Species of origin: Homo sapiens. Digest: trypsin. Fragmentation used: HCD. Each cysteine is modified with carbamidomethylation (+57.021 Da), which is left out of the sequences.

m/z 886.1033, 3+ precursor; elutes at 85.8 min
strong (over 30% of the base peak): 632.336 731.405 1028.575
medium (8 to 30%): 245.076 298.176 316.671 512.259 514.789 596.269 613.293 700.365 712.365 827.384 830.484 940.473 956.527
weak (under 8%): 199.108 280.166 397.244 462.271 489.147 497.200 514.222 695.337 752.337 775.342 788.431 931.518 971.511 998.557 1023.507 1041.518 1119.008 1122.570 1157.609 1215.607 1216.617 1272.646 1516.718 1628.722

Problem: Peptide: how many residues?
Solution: Peptide length = 25 residues.

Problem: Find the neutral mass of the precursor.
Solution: Using (m/z − 1.00728) × 3, the mass is 2655.288 Da.

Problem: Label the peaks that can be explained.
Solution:
y(6)	632.336
y(6)(2+)	316.671
y(7)	731.405
y(8)	830.484
y(9)	931.518
y(10)	1028.575
y(10)(2+)	514.789
y(11)	1157.609
y(12)	1272.646
y(14)	1516.718
b(5)	514.222
b(6)	613.293
b(7)	712.365
b(8)	827.384
b(9)	940.473
b(10)	1041.518
b(15)	1628.722
b(5)-NH3	497.200
b(6)-NH3	596.269
b(7)-NH3	695.337
b(10)-H2O	1023.507
b(11)-H2O	1122.570
int. PT	199.108
int. DE	245.076
int. PTV-H2O	280.166
int. PTV	298.176
int. PTVV	397.244
int. DEDE	489.147

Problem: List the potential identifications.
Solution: QNAAEVVDLTVDEDEPTVVPTTSAR, probability 0.99